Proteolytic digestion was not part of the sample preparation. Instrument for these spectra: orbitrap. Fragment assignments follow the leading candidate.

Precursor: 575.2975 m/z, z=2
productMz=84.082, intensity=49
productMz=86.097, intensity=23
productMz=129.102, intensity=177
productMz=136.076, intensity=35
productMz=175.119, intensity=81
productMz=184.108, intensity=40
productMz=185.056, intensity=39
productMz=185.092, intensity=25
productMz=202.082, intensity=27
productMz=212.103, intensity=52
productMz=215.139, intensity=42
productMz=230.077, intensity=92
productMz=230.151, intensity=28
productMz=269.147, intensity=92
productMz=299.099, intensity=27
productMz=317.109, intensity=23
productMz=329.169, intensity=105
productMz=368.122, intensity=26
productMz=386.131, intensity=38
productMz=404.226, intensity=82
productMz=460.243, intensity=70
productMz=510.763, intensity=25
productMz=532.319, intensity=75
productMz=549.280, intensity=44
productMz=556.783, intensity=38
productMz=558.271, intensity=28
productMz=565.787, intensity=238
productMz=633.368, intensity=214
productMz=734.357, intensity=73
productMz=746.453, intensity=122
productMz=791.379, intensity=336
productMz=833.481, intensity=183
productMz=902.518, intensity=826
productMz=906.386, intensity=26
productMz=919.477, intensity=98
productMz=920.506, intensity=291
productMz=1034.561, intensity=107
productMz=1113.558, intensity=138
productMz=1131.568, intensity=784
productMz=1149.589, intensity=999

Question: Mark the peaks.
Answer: y1 175.119 | y3 404.226 | y4 532.319 | y5 633.368 | y6 746.453 | y7 833.481 | y9 1034.561 | b2 230.077 | b3 317.109 | b3-H2O 299.099 | b4-H2O 386.131 | a2 202.082 | parent 1149.589 | immonium K-NH3 84.082 | immonium L/I 86.097

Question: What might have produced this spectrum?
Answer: DNSSLTKTQR, high

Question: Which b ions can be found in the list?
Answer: b2 and b3.

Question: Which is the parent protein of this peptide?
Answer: Bridge-like lipid transfer protein family member 1 (BLTP1, Q2LD37), residues 2752 to 2761.